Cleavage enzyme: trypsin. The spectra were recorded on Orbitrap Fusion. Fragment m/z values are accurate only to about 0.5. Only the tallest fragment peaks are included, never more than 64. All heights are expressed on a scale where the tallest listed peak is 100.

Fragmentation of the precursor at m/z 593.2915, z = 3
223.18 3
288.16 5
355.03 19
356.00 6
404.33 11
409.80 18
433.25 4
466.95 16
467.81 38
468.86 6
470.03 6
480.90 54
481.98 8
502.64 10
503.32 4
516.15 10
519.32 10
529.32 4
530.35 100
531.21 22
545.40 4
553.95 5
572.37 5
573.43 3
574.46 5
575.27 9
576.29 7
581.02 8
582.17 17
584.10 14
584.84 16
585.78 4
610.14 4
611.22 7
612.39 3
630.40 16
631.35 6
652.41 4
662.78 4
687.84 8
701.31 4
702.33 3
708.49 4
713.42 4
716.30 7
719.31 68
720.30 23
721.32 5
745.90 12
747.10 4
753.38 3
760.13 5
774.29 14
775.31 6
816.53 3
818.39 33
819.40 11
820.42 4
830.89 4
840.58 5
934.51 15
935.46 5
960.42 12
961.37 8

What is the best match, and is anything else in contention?
MRPPEYWVEADGSLK (secure, 99%)

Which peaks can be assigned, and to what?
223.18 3 ?
288.16 5 b2+
355.03 19 ?
356.00 6 ?
404.33 11 y4+
409.80 18 y8++
433.25 4 ?
466.95 16 ?
467.81 38 ?
468.86 6 ?
470.03 6 ?
480.90 54 b7++
481.98 8 ?
502.64 10 y9++
503.32 4 ?
516.15 10 ?
519.32 10 y5+
529.32 4 ?
530.35 100 b8++
531.21 22 ?
545.40 4 ?
553.95 5 ?
572.37 5 y6-H2O+
573.43 3 ?
574.46 5 ?
575.27 9 y10-H2O++
576.29 7 ?
581.02 8 ?
582.17 17 ?
584.10 14 y10++
584.84 16 ?
585.78 4 ?
610.14 4 ?
611.22 7 b5+
612.39 3 b5+ isotope
630.40 16 b10++
631.35 6 ?
652.41 4 ?
662.78 4 ?
687.84 8 b11++
701.31 4 y7-H2O+
702.33 3 ?
708.49 4 ?
713.42 4 ?
716.30 7 b12++
719.31 68 y7+
720.30 23 y7+ isotope
721.32 5 ?
745.90 12 y13++
747.10 4 ?
753.38 3 ?
760.13 5 ?
774.29 14 b6+
775.31 6 b6+ isotope
816.53 3 b14++
818.39 33 y8+
819.40 11 y8+ isotope
820.42 4 ?
830.89 4 ?
840.58 5 ?
934.51 15 ?
935.46 5 ?
960.42 12 b7+
961.37 8 b7+ isotope

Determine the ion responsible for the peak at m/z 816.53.
You are looking at b14++ at m/z 816.53, which corresponds to the first 14 residues (MRPPEYWVEADGSL), charge 2+.